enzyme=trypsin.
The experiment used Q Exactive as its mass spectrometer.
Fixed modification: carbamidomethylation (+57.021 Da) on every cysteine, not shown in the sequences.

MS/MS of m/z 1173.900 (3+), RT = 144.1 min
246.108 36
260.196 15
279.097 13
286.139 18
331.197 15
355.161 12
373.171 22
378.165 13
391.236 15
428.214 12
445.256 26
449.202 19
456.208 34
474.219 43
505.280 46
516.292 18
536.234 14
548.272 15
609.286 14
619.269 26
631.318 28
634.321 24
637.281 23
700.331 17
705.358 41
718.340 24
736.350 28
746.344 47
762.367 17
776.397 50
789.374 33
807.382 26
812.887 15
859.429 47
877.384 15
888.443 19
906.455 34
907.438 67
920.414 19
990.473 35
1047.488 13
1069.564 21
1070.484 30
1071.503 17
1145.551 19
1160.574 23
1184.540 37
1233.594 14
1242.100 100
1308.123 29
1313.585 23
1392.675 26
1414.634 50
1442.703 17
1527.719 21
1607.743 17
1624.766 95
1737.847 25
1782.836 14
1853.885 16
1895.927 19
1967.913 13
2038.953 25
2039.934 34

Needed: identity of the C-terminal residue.
The residue is lysine (K).

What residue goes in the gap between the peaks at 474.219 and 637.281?
The observed gap, 163.062, agrees with the residue mass of tyrosine (Y), 163.063.

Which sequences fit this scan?
TSGLDYVAVMPPHIADDLPLTENYMAAENMLK
Confidence in the match: 99%

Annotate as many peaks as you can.
260.196 (y2), 391.236 (y3), 505.280 (y4), 634.321 (y5), 705.358 (y6), 776.397 (y7), 907.438 (y8), 1184.540 (y10), 1313.585 (y11), 1414.634 (y12), 1527.719 (y13), 1624.766 (y14), 812.887 (y14^2), 1737.847 (y15), 1967.913 (y17), 2038.953 (y18), 1242.100 (y22^2), 1392.675 (y25^2), 246.108 (b3), 474.219 (b5), 637.281 (b6), 736.350 (b7), 807.382 (b8), 906.455 (b9), 1782.836 (b17), 1895.927 (b18), 1607.743 (y14-17), 1233.594 (y22-17^2), 456.208 (b5-18), 619.269 (b6-18), 718.340 (b7-18), 789.374 (b8-18), 888.443 (b9-18), 609.286 (a6), 279.097 (internal DY), 286.139 (internal GLD), 373.171 (internal SGLD), 378.165 (internal DYV), 445.256 (internal PPHI), 449.202 (internal GLDY), 516.292 (internal PPHIA), 631.318 (internal PPHIAD)

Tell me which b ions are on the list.
b3, b5, b6, b7, b8, b9, b17 and b18.

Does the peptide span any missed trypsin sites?
No site was missed.